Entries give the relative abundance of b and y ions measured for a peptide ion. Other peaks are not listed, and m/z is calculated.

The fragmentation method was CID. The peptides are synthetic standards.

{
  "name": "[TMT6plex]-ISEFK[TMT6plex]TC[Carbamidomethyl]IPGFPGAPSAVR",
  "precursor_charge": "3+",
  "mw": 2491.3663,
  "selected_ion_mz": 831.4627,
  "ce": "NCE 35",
  "productMz": [343.254,345.224,377.714,430.286,528.285,529.309,532.331,559.329,582.855,584.827,600.346,657.368,662.870,706.397,719.412,754.421,767.939,796.450,869.984,893.995,901.489,918.510,947.021,958.510,967.530,982.539,1032.051,1055.563,1063.655,1074.582,1075.567,1110.100,1159.635,1164.703,1168.647,1324.734,1328.678,1429.726,1437.818,1738.960],
  "rel_int": [60,10,20,20,30,80,100,80,60,10,20,40,899,130,529,470,30,220,380,20,40,20,60,90,140,160,20,999,10,20,290,10,100,10,500,20,30,30,60,10],
  "ion": ["b1","y3","y8++","b2","y11++","y5","b5++","b3","b6++","y12++","y6","y7","b7++","b4","b8++","y8","b9++","b10++","b11++","y15++","y9","b12++","b13++","y10","y16++","b14++","y17++","y11","b5","b16++","y18++","b17++","b18++","b6","y12","b7","y13","y14","b8","b11"]
}

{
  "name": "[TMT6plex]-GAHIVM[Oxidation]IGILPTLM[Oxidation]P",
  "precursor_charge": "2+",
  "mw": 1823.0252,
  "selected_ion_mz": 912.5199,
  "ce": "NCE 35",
  "productMz": [376.190,484.283,495.288,512.794,569.336,574.291,608.372,625.878,674.405,687.375,707.440,724.928,733.909,781.471,800.459,854.988,857.480,967.560,970.564,1024.581,1137.665,1250.749,1448.850,1561.934],
  "rel_int": [10,10,20,70,140,260,20,260,30,80,30,60,10,130,20,999,20,80,30,30,240,869,20,70],
  "ion": ["y3","b7++","b3","b8++","b9++","y5","b4","b10++","b11++","y6","b5","b12++","y13++","b13++","y7","b14++","y8","b7","y9","b8","b9","b10","b12","b13"]
}

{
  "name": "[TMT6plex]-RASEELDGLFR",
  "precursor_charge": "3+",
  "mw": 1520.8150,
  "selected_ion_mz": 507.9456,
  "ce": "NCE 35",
  "productMz": [175.119,193.639,229.158,272.674,322.187,337.195,386.271,401.716,435.271,457.308,458.258,492.293,515.772,544.283,544.340,600.825,607.320,673.383,674.359,720.404,802.426,849.446,978.489,1065.521,1087.558,1200.642],
  "rel_int": [80,20,20,40,60,200,10,20,30,30,140,809,999,20,350,300,270,10,160,160,30,80,10,10,30,20],
  "ion": ["y1","b1++","b2++","b3++","y2","b4++","b1","b5++","y3","b2","b6++","y4","b7++","b8++","b3","b9++","y5","b4","b10++","y6","b5","y7","y8","y9","b8","b9"]
}

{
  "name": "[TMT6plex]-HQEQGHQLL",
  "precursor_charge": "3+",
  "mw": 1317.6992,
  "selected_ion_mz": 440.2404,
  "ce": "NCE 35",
  "productMz": [132.102,245.186,248.147,312.669,367.229,373.245,376.698,405.209,412.717,473.738,476.746,495.288,537.768,567.325,594.310,624.330,695.383,809.410],
  "rel_int": [24,122,122,268,317,49,98,24,49,439,49,49,999,49,707,49,73,24],
  "ion": ["y1","y2","b2++","b3++","b1","y3","b4++","b5++","y7++","b6++","y8++","b2","b7++","y5","b8++","b3","y6","b5"]
}

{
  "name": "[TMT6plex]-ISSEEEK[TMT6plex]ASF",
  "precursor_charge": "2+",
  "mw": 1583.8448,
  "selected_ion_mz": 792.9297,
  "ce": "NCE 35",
  "productMz": [343.254,430.286,470.253,517.318,534.774,631.356,646.361,666.874,681.413,710.390,775.404,810.456,904.446,939.498,1068.541,1155.573,1242.605,1261.704],
  "rel_int": [290,140,10,70,20,949,290,999,370,819,579,230,350,260,90,180,669,10],
  "ion": ["b1","b2","y6++","b3","y7++","b7++","b4","b8++","y4","b9++","b5","y5","b6","y6","y7","y8","y9","b7"]
}

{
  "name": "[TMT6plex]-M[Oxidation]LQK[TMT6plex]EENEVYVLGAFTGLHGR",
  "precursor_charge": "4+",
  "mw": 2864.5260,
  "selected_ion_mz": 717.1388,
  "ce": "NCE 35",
  "productMz": [232.140,241.645,270.156,320.680,343.526,369.199,376.549,377.206,394.214,429.733,458.243,482.283,488.307,490.290,514.785,539.305,552.828,564.320,587.969,617.349,618.348,630.983,640.353,645.851,674.371,695.385,738.892,750.069,787.421,788.426,792.755,816.928,830.450,858.458,869.958,878.805,897.812,915.480,919.492,975.606,1004.545,1028.564,1040.063,1113.598,1127.632,1249.174],
  "rel_int": [33,17,17,17,33,83,67,33,83,33,83,67,33,33,117,333,83,67,33,117,33,33,266,33,100,200,366,33,266,882,17,33,50,150,999,166,83,500,766,150,117,117,216,50,17,33],
  "ion": ["y2","y4++","y5++","y6++","y10+++","y3","y11+++","b1","y7++","y8++","y9++","y4","b4++","b2","y10++","y5","b5++","y11++","y16+++","b6++","b3","y17+++","y6","y12++","b7++","y13++","b8++","y18+++","y7","b9++","y19+++","y15++","y20+++","y8","b10++","b19+++","b20+++","y9","b11++","b4","b13++","y10","b14++","b15++","y11","b18++"]
}

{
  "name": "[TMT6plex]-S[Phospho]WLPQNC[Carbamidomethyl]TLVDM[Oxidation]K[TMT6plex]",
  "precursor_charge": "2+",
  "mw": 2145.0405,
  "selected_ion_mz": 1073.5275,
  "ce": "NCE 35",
  "productMz": [376.276,397.169,523.311,583.248,638.338,696.332,725.865,737.406,782.407,850.491,921.443,951.538,1035.486,1111.569,1195.517,1225.612,1353.670,1409.649,1450.723,1508.717,1563.807,1623.744,1749.886,1770.779],
  "rel_int": [70,80,260,30,120,579,100,60,10,40,60,60,70,60,20,80,20,20,999,90,90,190,80,10],
  "ion": ["y1","b1","y2","b2","y3","b3","y10++","y4","y11++","y5","b5","y6","b6","y7","b7","y8","y9","b9","y10","b10","y11","b11","y12","b12"]
}

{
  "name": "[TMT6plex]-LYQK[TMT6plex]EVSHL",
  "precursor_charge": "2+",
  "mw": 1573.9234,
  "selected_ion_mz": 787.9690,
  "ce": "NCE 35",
  "productMz": [269.161,343.254,356.193,455.261,496.321,506.318,560.842,584.304,610.376,616.845,634.376,653.892,722.422,941.562,991.634,1069.620,1120.677,1219.745,1232.684,1306.777],
  "rel_int": [70,140,80,40,20,90,470,40,519,60,90,529,999,110,80,80,190,260,230,210],
  "ion": ["y2","b1","y3","y4","b4++","b2","b5++","y5","b6++","y8++","b3","b7++","b8++","y6","b4","y7","b5","b6","y8","b7"]
}

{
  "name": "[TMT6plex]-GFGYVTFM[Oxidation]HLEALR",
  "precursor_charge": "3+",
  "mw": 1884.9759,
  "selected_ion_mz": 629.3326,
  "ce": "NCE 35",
  "productMz": [359.240,488.283,491.282,516.768,567.292,601.367,616.826,643.315,654.345,699.858,738.426,753.413,764.379,799.897,800.403,854.461,856.439,885.461,1001.529,1032.530,1148.565],
  "rel_int": [300,699,200,200,400,999,200,500,699,300,999,699,500,200,400,500,400,300,200,100,200],
  "ion": ["y3","y4","b3","y8++","y9++","y5","y10++","b9++","b4","b10++","y6","b5","b11++","b12++","y13++","b6","b13++","y7","b7","y8","b8"]
}

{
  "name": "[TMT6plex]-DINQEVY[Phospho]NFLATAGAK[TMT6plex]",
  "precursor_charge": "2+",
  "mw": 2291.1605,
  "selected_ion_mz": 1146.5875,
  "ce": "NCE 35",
  "productMz": [345.197,376.276,447.313,458.281,504.334,572.324,575.371,676.419,682.844,700.383,747.456,829.425,860.540,917.951,928.494,1007.609,1121.652,1171.523,1285.566,1364.681,1432.635,1463.750,1545.719,1592.792,1616.756,1717.804,1720.851,1788.841,1834.894,1845.862,1916.899,1947.978],
  "rel_int": [270,380,160,260,819,410,629,999,30,490,999,989,629,10,829,400,480,310,390,539,569,480,789,20,639,30,30,90,240,90,270,180],
  "ion": ["b1","y1","y2","b2","y3","b3","y4","y5","y10++","b4","y6","b5","y7","y14++","b6","y8","y9","b7","b8","y10","b9","y11","b10","y12","b11","b12","y13","b13","y14","b14","b15","y15"]
}